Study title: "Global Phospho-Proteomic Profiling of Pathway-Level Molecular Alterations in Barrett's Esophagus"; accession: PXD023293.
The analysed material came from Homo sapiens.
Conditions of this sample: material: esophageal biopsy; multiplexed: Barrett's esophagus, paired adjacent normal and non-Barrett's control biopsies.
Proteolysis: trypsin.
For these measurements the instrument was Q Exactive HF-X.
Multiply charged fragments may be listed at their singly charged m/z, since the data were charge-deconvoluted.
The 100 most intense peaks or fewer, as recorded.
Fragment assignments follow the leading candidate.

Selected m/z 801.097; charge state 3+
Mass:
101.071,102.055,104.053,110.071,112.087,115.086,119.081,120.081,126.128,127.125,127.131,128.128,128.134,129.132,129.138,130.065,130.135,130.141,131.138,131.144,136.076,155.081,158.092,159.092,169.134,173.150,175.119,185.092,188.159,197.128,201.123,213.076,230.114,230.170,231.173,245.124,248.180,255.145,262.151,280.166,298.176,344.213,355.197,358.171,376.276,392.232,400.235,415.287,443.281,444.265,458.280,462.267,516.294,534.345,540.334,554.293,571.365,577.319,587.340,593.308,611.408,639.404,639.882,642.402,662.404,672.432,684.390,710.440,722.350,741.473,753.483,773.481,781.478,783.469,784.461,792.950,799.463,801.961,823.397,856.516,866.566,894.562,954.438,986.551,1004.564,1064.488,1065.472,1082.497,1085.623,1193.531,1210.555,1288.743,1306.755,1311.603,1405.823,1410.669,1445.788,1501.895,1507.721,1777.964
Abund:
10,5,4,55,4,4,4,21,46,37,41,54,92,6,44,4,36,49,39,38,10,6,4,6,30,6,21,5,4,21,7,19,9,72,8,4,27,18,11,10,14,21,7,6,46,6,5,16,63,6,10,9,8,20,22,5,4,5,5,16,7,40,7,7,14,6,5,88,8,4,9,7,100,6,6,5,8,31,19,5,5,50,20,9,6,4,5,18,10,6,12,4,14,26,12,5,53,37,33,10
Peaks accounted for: y1+ (175.12); y2+ (262.15); y4+ (462.27); y5+ (593.31); y6+ (722.35); y7+ (823.40); y8+ (954.44); y9+ (1082.50); y10+ (1210.56); y11+ (1311.60); y12+ (1410.67); y13+ (1507.72); b1+ (344.21); b2+ (443.28); b3+ (540.33); b4+ (639.40); b5+ (710.44); b6+ (781.48); b7+ (894.56); y1-NH3+ (158.09); y2-NH3+ (245.12); y9-H2O+ (1064.49); y9-NH3+ (1065.47); y10-NH3+ (1193.53); a2+ (415.29); a4+ (611.41); a6+ (753.48); a7+ (866.57); internal VP-CO (169.13); internal VP (197.13); internal VT (201.12); internal TQ (230.11); internal PVT-H2O (280.17); internal PVT (298.18); internal TQQ (358.17); internal PVTQQ (554.29); Q immonium (101.07); E immonium (102.06); M immonium (104.05); R-NH3 immonium (112.09); intact tag (230.17); reporter (126.13); reporter (127.13); reporter (127.13); reporter (128.13); reporter (128.13); reporter (129.13); reporter (129.14); reporter (130.14); reporter (130.14); reporter (131.14); reporter (131.14); intact tag isotope (231.17)
Sequence: (tmt)-NVPVAALPVTQQMTEMSISR (almost certain)
PTMs: a TMT 6/10/11-plex tag on the N-terminus; Molecular formula: C100[13C]4H178N27[15N]O32S2; Calculated monoisotopic mass: 2400.2708 Da; Bonds covered: 18 of 19; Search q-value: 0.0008; Protein match: AN1-type zinc finger protein 5 (ZFAND5, O76080); Protein's organism: Homo sapiens